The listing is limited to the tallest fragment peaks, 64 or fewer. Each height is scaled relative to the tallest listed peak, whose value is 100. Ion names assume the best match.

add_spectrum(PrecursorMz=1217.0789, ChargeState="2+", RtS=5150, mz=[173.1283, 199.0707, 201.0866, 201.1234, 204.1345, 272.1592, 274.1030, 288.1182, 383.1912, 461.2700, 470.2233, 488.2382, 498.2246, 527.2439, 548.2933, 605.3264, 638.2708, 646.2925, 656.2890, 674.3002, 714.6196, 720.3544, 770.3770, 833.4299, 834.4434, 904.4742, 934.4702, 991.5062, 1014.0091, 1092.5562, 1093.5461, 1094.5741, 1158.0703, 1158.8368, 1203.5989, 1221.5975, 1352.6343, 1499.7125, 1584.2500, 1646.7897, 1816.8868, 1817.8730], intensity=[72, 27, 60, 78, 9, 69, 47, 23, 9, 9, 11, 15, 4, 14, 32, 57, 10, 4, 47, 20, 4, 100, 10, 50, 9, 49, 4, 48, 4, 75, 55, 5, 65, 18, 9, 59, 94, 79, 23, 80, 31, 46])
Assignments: 720.3544: y6 | 1352.6343: y12 | 1646.7897: y14 | 1499.7125: y13 | 201.1234: b2 | 1092.5562: y10 | 173.1283: a2 | 272.1592: b3 | 201.0866: int. AE | 1221.5975: y11 | 605.3264: y5 | 833.4299: y7 | 904.4742: y8 | 991.5062: y9 | 656.2890: b7-H2O | 274.1030: int. SEG | 1816.8868: y16 | 288.1182: int. AES | 674.3002: b7 | 488.2382: b5 | 470.2233: b5-H2O | 383.1912: b4-H2O | 1203.5989: y11-H2O | 204.1345: y1
First choice: SLAESEGLFFMETSALDSTNVK(+57.02)
Certainty: less likely
Measured neutral mass: 2432.143 Da

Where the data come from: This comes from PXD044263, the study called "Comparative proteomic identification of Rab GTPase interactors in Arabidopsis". The sample was prepared from Arabidopsis thaliana. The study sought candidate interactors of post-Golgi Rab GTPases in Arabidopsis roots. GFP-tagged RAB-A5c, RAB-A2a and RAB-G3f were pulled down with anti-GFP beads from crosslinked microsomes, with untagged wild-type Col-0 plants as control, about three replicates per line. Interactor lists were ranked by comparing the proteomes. The sample: strain: Col-0; material: roots; treatment: naphthyl acetic acid; dose: 5 µM; time: 3 days after treatment (17 days growth); medium: 0.3x Murashige and Skoog, 1% sucrose, liquid; extract: anti-GFP co-immunoprecipitation of crosslinked microsomes. Protease used: trypsin. Instrument: Q Exactive.